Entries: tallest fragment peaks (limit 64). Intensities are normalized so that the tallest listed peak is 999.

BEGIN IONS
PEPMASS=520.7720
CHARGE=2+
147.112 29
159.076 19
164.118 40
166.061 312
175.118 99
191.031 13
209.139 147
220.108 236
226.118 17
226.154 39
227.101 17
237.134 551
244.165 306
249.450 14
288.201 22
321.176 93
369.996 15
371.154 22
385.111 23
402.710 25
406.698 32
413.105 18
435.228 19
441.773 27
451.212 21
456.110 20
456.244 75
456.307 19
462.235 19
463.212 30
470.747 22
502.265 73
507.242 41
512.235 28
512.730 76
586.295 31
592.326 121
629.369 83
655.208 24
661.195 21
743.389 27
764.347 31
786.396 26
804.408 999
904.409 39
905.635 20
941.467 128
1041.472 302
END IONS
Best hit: not identified

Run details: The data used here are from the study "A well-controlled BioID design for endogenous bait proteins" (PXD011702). Origin (species): Homo sapiens. Cleavage enzyme: trypsin. Run on Q Exactive. Multiply charged fragments may be listed at their singly charged m/z, since the data were charge-deconvoluted.